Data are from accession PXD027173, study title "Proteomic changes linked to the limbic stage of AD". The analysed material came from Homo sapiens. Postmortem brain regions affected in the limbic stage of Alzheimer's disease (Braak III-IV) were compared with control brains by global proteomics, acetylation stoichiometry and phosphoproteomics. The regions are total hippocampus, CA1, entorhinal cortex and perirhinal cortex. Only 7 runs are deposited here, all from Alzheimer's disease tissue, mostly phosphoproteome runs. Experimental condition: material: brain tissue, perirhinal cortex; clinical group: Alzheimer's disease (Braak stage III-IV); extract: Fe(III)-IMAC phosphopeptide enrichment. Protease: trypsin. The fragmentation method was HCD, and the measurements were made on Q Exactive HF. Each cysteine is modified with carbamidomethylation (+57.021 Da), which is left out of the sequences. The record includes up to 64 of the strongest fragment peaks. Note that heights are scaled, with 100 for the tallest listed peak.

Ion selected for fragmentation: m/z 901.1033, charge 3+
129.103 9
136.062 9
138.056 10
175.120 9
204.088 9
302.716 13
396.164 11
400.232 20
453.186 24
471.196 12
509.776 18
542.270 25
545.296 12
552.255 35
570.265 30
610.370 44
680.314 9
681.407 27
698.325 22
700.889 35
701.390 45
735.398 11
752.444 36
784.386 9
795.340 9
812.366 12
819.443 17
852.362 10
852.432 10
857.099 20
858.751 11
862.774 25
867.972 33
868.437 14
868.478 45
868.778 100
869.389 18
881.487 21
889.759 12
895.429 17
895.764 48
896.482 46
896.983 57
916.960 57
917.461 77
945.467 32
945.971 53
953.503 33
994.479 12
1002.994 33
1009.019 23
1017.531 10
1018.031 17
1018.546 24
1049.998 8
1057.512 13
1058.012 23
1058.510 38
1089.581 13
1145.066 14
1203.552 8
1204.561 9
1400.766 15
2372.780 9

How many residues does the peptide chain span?
It contains 30 residues.

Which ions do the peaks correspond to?
mz,ion
175.120,y1
396.164,b7-H2O
400.232,y4
453.186,b8-H2O
471.196,b8
509.776,y10++
542.270,a9
545.296,y11++
552.255,b9-H2O
570.265,b9
610.370,y6
680.314,b10-H2O
681.407,y7
698.325,b10
700.889,y14++
701.390,y14++ iso1
735.398,y15-H3PO4++
752.444,y8
784.386,y15++
795.340,b11-NH3
812.366,b11
819.443,y17-H3PO4++
852.362,b12-NH3
867.972,y18-H3PO4++
868.437,y17++
868.478,y18-H3PO4++ iso1
869.389,b12
881.487,y9
895.429,precursor-NH3+++
895.764,precursor-NH3+++ iso1
896.482,y19-H3PO4++
896.983,y19-H3PO4++ iso1
916.960,y18++
917.461,y18++ iso1
945.467,y19++
945.971,y19++ iso1
953.503,y20-H3PO4++
1017.531,y21-H3PO4++
1018.031,y21-H3PO4++ iso1
1018.546,y10
1057.512,y21-H2O++
1058.012,y21-NH3++
1058.510,y21-NH3++ iso1
1089.581,y11
1203.552,b16-H3PO4
1204.561,b16-H3PO4 iso1
1400.766,y14

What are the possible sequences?
1) AGGGGGGGVQNGPPAS(+79.97)PTLAHEAAPLPAGR - secure

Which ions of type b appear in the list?
b8, b9, b10, b11 and b12.

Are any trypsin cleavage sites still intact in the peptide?
There are none.

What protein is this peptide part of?
MAP/microtubule affinity-regulating kinase 4 (MARK4, Q96L34), residues 579 to 608.

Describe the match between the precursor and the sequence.
m/z (calc) = 901.0996; error = +4.1 ppm.